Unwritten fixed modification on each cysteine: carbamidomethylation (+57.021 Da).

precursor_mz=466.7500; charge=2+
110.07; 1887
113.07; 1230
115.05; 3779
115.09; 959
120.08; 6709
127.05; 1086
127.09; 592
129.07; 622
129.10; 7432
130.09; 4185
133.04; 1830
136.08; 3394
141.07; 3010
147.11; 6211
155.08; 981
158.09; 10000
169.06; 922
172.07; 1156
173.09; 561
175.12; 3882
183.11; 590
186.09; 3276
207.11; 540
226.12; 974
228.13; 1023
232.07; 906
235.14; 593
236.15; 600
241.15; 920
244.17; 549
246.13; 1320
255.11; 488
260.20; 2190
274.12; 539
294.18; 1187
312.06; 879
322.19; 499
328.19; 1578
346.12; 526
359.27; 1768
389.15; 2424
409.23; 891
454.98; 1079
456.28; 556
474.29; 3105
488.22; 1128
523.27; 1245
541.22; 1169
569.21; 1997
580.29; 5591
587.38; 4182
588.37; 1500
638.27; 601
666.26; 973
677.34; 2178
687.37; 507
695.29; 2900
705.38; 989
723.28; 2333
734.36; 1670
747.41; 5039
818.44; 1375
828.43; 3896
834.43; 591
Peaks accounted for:
147.11,y1+
260.20,y2+
359.27,y3+
474.29,y4+
587.38,y5+
747.41,y6+
818.44,y7+
186.09,b2+
346.12,b3+
129.10,y1-H2O+
130.09,y1-NH3+
456.28,y4-H2O+
169.06,b2-NH3+
158.09,a2+
328.19,internal-IDV
389.15,internal-CID
488.22,internal-CIDV
133.04,immonium C(cam)
Interpretation: NACIDVLK [high]
Modifications: only the fixed ones | Formula: C39H69N11O13S | Calculated monoisotopic mass: 931.4797 Da | Mass error: +6.2 ppm | Share of listed intensity explained: 45% | Organism: Homo sapiens | Residues the ladder does not order: none

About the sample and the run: Species: Homo sapiens. Sample details: strain: HEK293T; material: cells; method: Q Exactive, data-dependent MS/MS. Proteins were digested with trypsin. The fragmentation method was HCD.